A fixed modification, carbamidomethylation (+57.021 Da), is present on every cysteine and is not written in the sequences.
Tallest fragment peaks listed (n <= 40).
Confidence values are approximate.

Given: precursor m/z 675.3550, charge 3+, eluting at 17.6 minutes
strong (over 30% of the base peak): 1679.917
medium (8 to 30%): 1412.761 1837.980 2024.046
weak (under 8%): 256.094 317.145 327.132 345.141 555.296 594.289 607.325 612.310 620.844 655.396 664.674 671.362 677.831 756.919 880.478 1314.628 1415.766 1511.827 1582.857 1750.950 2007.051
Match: GESAPAVATGDGVKEPLNRR (prob. 0.90)
Chemical formula: C84H142N28O30
Calculated mass: 2023.0447 Da
Organism: Caulobacter vibrioides
Measured neutral mass: 2023.043 Da
Stretches of unproven order: G1-E2, G10-E15, P16-R20
Fragment ions: 655.40 (y5), 620.84 (y11^2), 671.36 (y12^2), 1412.76 (y13), 1511.83 (y14), 1582.86 (y15), 1679.92 (y16), 1750.95 (y17), 1837.98 (y18), 345.14 (b4), 612.31 (b7), 256.09 (b3-H2O), 327.13 (b4-H2O), 594.29 (b7-H2O), 317.15 (a4), 2024.05 (precursor)

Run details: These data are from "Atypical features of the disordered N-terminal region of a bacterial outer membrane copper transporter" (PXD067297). The analysed material came from Caulobacter vibrioides NA1000. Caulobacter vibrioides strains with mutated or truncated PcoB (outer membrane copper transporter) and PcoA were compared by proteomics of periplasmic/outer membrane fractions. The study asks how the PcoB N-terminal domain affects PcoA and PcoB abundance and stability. Experimental condition: strain: NA1000; medium: PYE. Proteins were digested with trypsin. Instrument = timsTOF Pro.